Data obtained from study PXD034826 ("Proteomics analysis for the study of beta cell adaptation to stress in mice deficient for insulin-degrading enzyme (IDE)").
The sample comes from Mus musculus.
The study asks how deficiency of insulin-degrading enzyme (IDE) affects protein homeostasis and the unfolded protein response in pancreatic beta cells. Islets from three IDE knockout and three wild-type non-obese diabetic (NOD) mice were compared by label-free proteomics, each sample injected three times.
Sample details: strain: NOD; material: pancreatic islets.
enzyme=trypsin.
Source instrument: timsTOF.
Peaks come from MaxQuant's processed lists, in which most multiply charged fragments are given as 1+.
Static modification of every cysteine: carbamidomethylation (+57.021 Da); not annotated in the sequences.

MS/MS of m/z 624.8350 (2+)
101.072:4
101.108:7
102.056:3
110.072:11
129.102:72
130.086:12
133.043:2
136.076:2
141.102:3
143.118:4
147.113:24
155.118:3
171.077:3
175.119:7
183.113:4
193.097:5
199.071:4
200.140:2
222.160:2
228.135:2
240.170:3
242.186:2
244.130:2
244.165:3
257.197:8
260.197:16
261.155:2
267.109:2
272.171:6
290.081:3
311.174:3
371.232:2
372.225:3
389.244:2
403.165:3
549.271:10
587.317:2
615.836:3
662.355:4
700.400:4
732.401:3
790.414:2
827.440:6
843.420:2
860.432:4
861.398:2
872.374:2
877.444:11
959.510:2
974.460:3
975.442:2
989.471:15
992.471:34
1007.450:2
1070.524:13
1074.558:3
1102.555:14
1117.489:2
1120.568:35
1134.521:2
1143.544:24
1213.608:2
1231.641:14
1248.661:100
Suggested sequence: KKDSQICELK
Estimated probability: 0.99
Not ruled out: none
Formula: C52H93N15O18S; Calculated mass: 1247.6544 Da; Cleavages seen: 9 of 9; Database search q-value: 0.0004; Species: Mus musculus; Order taken from the database: none
Peak annotations:
101.072 imm(Q)
101.108 a_1
102.056 imm(E)
129.102 y_1-H2O
130.086 y_1-NH3
133.043 imm(C(cam))
147.113 y_1
240.170 b_2-NH3
242.186 y_2-H2O
257.197 b_2
260.197 y_2
371.232 y_3-H2O
372.225 b_3
389.244 y_3
403.165 int. ICE
549.271 y_4
587.317 b_5
615.836 precursor-H2O++
662.355 y_5
700.400 b_6
790.414 y_6
860.432 b_7
877.444 y_7
974.460 y_8-H2O
975.442 y_8-NH3
989.471 b_8
992.471 y_8
1074.558 a_9
1102.555 b_9
1120.568 y_9
1248.661 precursor